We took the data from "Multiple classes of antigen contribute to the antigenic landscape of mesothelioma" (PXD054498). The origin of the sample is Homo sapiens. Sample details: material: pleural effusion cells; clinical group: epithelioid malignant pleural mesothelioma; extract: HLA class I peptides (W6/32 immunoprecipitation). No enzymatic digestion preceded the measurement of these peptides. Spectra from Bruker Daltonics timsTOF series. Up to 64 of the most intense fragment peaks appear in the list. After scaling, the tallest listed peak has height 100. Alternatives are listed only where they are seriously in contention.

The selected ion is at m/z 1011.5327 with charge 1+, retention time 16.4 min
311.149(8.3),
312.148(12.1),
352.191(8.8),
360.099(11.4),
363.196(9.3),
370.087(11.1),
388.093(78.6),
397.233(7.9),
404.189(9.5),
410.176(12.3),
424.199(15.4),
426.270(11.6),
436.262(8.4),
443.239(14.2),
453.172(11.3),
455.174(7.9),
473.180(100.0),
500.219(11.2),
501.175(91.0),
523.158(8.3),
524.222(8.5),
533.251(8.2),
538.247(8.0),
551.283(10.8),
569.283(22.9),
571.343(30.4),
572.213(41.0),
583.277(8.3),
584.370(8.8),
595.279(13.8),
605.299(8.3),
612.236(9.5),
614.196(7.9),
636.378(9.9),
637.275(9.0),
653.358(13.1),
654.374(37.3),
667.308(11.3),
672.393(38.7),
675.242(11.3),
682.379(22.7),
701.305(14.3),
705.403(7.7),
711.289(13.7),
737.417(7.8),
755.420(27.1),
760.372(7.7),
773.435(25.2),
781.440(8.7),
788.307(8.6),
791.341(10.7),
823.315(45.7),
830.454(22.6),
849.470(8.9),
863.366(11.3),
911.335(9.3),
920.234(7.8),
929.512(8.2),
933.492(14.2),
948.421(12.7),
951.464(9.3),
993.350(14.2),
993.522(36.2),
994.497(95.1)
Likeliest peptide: ETVLKTTGY
Reliability: near certain
Modifications: none
Explained intensity: 32%
Organism: Homo sapiens
Observed mass: 1010.525 Da
Annotation:
- 443.239: b4
- 551.283: y5-H2O
- 569.283: y5
- 571.343: b5
- 654.374: b6-H2O
- 672.393: b6
- 682.379: y6
- 755.420: b7-H2O
- 773.435: b7
- 781.440: y7
- 830.454: b8
- 993.522: prec-H2O
- 994.497: prec-NH3